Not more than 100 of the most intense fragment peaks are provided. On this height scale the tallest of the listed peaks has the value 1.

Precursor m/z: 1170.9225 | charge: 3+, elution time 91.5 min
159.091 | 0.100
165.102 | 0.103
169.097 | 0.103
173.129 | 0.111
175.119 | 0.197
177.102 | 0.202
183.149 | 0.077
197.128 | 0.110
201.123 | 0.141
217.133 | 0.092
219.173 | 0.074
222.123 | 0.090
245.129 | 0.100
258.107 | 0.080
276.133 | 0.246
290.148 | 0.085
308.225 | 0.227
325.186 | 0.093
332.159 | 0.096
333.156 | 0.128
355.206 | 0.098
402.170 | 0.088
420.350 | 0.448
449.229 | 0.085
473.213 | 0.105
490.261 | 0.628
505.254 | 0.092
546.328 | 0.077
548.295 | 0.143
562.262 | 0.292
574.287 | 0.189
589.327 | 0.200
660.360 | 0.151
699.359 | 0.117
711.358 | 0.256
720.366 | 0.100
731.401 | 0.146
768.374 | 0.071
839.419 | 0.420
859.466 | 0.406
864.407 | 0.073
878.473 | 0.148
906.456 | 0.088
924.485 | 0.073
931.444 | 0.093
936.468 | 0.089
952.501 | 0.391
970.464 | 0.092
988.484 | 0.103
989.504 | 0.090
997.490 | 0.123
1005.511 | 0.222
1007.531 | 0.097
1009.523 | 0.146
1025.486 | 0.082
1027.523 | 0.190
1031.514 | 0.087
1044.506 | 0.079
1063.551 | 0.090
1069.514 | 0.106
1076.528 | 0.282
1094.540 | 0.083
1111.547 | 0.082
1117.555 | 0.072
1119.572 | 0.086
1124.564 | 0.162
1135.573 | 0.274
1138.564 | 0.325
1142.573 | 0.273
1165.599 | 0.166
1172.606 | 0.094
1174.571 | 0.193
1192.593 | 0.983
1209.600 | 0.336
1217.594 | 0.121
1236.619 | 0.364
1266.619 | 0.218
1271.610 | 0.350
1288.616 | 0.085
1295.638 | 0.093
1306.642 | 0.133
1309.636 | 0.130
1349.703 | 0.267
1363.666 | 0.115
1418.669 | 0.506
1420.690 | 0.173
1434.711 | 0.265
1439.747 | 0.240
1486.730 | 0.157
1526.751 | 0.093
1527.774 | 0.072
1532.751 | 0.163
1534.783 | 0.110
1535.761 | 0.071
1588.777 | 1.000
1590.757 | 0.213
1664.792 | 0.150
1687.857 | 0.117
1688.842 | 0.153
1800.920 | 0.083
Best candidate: [Delta:H(2)C(2)]-VHWVYQLGEAGPAVLSIDEDIGEQFAAVSLDR (fairly confident)
Modifications: an acetaldehyde adduct on the N-terminus
Theoretical neutral mass: 3509.7467 Da
Mass error: -0.3 ppm
Cleavages seen: 22 of 31
Source protein: Laminin subunit alpha-5 (LAMA5, O15230)
Location: 2804-2835
Species: Homo sapiens
Precursor neutral mass: 3509.746 Da
Order taken from the database: V1-W3, V14-I17, D18-E19, D20-I21, E23-Q24, S29-L30
Peak identities: 175.12 (y1+); 290.15 (y2+); 490.26 (y4+); 589.33 (y5+); 660.36 (y6+); 731.40 (y7+); 878.47 (y8+); 1135.57 (y10+); 1192.59 (y11+); 1420.69 (y13+); 1664.79 (y15+); 449.23 (b3+); 548.30 (b4+); 711.36 (b5+); 839.42 (b6+); 952.50 (b7+); 1009.52 (b8+); 1138.56 (b9+); 1209.60 (b10+); 1266.62 (b11+); 1363.67 (b12+); 1434.71 (b13+); 1117.56 (y10-H2O+); 1174.57 (y11-H2O+); 1142.57 (y22-H2O++); 1271.61 (y25-NH3++); 1094.54 (b20-H2O++); 169.10 (PA internal); 173.13 (LS-CO internal); 201.12 (LS internal); 258.11 (EQ internal); 276.13 (QF internal); 325.19 (GPAV internal); 159.09 (W immonium)

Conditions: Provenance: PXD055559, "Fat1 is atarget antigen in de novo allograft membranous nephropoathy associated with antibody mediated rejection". Organism of origin: Homo sapiens. Experimental condition: material: kidney allograft glomeruli (laser-microdissected, FFPE). The protein sample was treated with trypsin for digestion. Measurements were performed with Q Exactive as the instrument.